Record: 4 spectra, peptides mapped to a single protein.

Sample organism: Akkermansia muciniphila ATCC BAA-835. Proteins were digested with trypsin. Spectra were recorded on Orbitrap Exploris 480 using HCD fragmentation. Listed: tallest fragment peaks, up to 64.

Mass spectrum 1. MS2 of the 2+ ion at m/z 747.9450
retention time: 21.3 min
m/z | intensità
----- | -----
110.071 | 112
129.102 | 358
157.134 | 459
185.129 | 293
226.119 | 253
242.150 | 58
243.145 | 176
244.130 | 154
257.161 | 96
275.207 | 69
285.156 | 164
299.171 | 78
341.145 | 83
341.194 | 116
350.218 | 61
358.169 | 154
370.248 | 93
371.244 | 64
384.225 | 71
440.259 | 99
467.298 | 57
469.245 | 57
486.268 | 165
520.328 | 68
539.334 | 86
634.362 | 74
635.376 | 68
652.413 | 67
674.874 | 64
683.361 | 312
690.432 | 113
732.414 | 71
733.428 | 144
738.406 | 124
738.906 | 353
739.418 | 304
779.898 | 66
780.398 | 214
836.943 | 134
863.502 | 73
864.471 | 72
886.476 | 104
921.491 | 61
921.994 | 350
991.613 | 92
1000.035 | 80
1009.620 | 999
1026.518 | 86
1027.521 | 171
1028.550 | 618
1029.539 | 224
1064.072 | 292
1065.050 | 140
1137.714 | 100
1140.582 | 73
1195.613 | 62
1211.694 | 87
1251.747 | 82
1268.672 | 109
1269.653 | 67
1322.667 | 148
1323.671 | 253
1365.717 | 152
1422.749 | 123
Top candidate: DKNKPFLLVVGHK (confidence 0.99)
Matched peaks:
110.071	H immonium
129.102	y1-H2O
226.119	b2-H2O
244.130	b2
341.145	b3-NH3
341.194	y3
358.169	b3
371.244	int KNK
440.259	y4
469.245	b4-NH3
486.268	b4
539.334	y5
635.376	y6-NH3
652.413	y6
690.432	y12²⁺
739.418	precursor-NH3²⁺
1009.620	y9
1137.714	y10
1211.694	b11
1251.747	y11

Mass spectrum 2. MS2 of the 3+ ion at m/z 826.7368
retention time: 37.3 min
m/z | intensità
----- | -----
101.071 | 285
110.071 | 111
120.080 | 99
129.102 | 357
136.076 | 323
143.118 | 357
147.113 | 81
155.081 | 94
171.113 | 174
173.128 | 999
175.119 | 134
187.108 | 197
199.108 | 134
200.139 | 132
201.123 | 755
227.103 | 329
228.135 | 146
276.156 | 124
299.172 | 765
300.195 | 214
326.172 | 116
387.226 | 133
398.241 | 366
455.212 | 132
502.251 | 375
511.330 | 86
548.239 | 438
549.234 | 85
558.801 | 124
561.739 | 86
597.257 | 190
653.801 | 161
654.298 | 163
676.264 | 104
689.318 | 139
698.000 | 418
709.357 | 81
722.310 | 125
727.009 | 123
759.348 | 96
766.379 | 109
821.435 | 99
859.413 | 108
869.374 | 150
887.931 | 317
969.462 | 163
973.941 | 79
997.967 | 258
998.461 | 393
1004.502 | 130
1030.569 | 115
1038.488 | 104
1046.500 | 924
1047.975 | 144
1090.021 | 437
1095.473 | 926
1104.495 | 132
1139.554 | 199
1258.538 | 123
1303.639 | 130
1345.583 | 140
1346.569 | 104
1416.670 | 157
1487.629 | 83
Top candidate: SIVSPGYGWDLGELNRMTPEEK (confidence 0.99)
Matched peaks:
129.102	y1-H2O
136.076	Y immonium
147.113	y1
173.128	a2
201.123	b2
276.156	y2
300.195	b3
387.226	b4
502.251	y4
727.009	y19³⁺
766.379	y13²⁺
859.413	y14²⁺
887.931	y15²⁺
969.462	y16²⁺
997.967	y17²⁺
998.461	y17²⁺ iso1
1004.502	y8
1046.500	y18²⁺
1090.021	y19²⁺
1139.554	y20²⁺
1303.639	y11

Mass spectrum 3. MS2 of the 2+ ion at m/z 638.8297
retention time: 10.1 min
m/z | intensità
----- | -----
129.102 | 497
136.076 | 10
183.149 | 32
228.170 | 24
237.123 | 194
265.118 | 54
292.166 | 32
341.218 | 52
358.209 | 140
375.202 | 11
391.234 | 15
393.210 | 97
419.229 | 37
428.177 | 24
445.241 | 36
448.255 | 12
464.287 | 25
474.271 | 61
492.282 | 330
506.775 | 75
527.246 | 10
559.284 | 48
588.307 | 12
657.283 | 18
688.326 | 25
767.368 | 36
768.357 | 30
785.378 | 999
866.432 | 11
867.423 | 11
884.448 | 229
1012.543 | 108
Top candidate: TYKVPENSPGGK (confidence 0.99)
Matched peaks:
129.102	y1-H2O
136.076	Y immonium
228.170	int KV
237.123	a2
265.118	b2
292.166	int YK
358.209	y4
375.202	b3-H2O
391.234	int YKV
393.210	b3
428.177	int PENS
445.241	y5
464.287	a4
474.271	b4-H2O
492.282	b4
506.775	y10²⁺
559.284	y6
588.307	y11²⁺
688.326	y7
767.368	y8-H2O
768.357	y8-NH3
785.378	y8
866.432	y9-H2O
867.423	y9-NH3
884.448	y9
1012.543	y10

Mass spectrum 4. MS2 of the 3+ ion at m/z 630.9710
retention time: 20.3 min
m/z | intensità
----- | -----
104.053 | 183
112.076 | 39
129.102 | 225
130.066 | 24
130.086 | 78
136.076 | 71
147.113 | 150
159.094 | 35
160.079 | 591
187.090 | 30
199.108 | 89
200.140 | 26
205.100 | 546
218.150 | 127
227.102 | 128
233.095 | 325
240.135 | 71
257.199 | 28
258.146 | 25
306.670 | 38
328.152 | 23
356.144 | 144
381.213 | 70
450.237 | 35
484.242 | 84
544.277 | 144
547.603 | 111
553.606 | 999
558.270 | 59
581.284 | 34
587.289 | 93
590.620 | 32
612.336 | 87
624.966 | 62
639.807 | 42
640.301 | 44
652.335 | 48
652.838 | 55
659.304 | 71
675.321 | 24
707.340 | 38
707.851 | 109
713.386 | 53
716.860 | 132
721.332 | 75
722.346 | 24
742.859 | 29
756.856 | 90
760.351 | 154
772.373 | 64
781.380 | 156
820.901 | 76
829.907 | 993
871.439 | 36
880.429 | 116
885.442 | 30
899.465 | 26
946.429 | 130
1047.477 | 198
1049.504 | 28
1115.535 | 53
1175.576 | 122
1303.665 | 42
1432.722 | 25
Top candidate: MTPEEKKTWTDYYAK (confidence 0.99)
Matched peaks:
104.053	M immonium
129.102	y1-H2O
130.086	y1-NH3
136.076	Y immonium
147.113	y1
159.094	W immonium
199.108	int TP
200.140	y2-H2O
205.100	a2
218.150	y2
227.102	int PE
233.095	b2
240.135	int EK-H2O
257.199	int KK
258.146	int EK
328.152	int TPE
356.144	int PEE
381.213	y3
484.242	int PEEK
544.277	y4
553.606	y13³⁺
587.289	y14³⁺
612.336	int PEEKK
624.966	precursor-H2O³⁺
652.335	y10²⁺
652.838	y10²⁺ iso1
659.304	y5
707.851	y11-H2O²⁺
713.386	int PEEKKT
716.860	y11²⁺
760.351	y6
772.373	y12-H2O²⁺
781.380	y12²⁺
820.901	y13-H2O²⁺
829.907	y13²⁺
880.429	y14²⁺
946.429	y7
1047.477	y8
1175.576	y9
1303.665	y10
1432.722	y11

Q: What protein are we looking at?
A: Sulfatase (Amuc_1074, B2UR15).

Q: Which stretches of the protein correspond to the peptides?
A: DKNKPFLLVVGHK (191-203), SIVSPGYGWDLGELNRMTPEEK (272-293), MTPEEKKTWTDYYAK (288-302), TYKVPENSPGGK (530-541).

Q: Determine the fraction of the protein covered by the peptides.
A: Residue count: 56 covered of 552 total (10%).